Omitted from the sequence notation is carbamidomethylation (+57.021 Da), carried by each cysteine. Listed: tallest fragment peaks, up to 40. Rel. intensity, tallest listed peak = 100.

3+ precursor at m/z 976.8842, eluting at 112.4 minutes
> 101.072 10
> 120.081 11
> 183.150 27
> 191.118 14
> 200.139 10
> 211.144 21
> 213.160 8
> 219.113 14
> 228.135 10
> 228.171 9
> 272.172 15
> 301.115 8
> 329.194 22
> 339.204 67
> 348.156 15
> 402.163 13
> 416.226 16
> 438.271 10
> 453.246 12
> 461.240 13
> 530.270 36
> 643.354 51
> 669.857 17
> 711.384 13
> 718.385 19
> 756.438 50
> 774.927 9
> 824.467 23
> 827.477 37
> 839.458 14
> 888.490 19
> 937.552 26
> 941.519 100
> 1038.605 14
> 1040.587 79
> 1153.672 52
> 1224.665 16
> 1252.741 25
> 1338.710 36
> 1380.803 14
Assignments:
imm(Q) 101.072
imm(F) 120.081
internal PL-CO 183.150
a2 191.118
internal QV-CO 200.139
internal PL 211.144
internal VL 213.160
b2 219.113
internal QV 228.135
y2 272.172
internal GEN 301.115
y3 329.194
internal PLQ 339.204
b3 348.156
internal TGEN 402.163
y4 416.226
internal PLQV 438.271
internal NPLQ 453.246
b4 461.240
y5 530.270
y6 643.354
b12(2+) 669.857
b6 711.384
b13(2+) 718.385
y7 756.438
b14(2+) 774.927
b7 824.467
y8 827.477
b16(2+) 888.490
b8 937.552
y9 941.519
b9 1038.605
y10 1040.587
y11 1153.672
b11 1224.665
y12 1252.741
b12 1338.710
y13 1380.803
Candidates: {"AFEIIHLLTGENPLQVLVNAIINSGPR": "99%"}
Monoisotopic mass: 2927.6233 Da
Backbone bonds with an ion: 22 of 26
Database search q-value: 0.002
Neutral mass: 2927.631 Da
Cleavage: one end was not made by the enzyme
Order taken from the database: A1-F2, I5-H6, G10-E11, P26-R27

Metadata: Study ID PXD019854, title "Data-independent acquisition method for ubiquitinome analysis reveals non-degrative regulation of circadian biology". The sample derives from Homo sapiens. Sample details: strain: U2OS; material: cells; treatment: MG132 (proteasome inhibitor); dose: 10 µM; time: 4 h; medium: DMEM with 10% fetal bovine serum; extract: diGly (K-ε-GG) antibody enrichment; fraction: pool P2. Proteins were cut into peptides with trypsin. Spectra from Q Exactive, fragmentation method HCD.